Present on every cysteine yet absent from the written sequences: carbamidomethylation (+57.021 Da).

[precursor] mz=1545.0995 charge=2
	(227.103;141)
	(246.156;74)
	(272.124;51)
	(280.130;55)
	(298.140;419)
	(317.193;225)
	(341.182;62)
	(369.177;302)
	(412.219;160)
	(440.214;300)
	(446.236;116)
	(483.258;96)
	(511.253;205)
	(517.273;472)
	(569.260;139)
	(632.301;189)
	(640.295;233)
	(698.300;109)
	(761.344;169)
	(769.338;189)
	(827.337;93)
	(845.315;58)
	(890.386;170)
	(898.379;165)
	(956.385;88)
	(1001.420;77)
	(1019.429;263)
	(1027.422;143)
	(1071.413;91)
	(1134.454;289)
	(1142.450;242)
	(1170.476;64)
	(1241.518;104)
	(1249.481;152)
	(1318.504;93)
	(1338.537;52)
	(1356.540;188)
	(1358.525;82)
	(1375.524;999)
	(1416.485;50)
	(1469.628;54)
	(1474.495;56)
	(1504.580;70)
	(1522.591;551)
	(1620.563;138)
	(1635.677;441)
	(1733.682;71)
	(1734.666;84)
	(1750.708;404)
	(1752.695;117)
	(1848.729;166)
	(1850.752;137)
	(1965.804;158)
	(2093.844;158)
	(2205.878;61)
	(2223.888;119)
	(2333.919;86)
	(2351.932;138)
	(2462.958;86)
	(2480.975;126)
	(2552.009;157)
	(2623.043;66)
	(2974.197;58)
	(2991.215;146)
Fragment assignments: 246.156: y2 +AR, 317.193: y3 +A, 446.236: y4 +E, 517.273: y5 +A, 632.301: y6 +D, 761.344: y7 +E, 890.386: y8 +E, 1019.429: y9 +E, 1134.454: y10 +D, 1249.481: y11 +D, 1416.485: y12 +S[+79.9663], 1620.563: y14 +FG, 298.140: b3 +APE, 369.177: b4 +A, 440.214: b5 +A, 511.253: b6 +A, 640.295: b7 +E, 769.338: b8 +E, 898.379: b9 +E, 1027.422: b10 +E, 1142.450: b11 +D, 1241.518: b12 +V, 1356.540: b13 +D, 1469.628: b14 +L, 1001.420: y9-18, 1318.504: y12-98, 1375.524: y13-98, 1522.591: y14-98, 1635.677: y15-98, 1750.708: y16-98, 2093.844: y19-98, 2351.932: y21-98, 2480.975: y22-98, 2552.009: y23-98, 2623.043: y24-98, 280.130: b3-18, 1338.537: b13-18, 341.182: a4, 412.219: a5, 483.258: a6, 227.103: int PE, 272.124: int EAA, 569.260: int PEAAAE
Sequence: APEAAAEEEEDVDLFGS[+79.9663]DDEEEDAEAAR - 99%
Elemental formula: C122H182N31O61P; Precursor error: +0.5 ppm; Matched intensity: 82%; Bonds covered: 23 of 27; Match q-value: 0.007; Protein: Elongation factor 1-beta (SMACR_07431, A0A8S8ZQ80); Position in protein: 95-122

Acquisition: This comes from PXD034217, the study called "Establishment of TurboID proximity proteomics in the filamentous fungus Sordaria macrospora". The sample material stems from Sordaria macrospora. Sample conditions: material: mycelium; medium: Sordaria Westergaard's medium with 50 nM biotin and 40 mg/L arginine; time: 4 days growth; treatment: biotin boost 10 µM, 30 min; extract: biotin affinity purification (Strep-Tactin). The peptides come from proteins digested with trypsin. Instrument | Q Exactive HF. Fragment m/z values are singly charged equivalents where a charge could be assigned, and as recorded otherwise.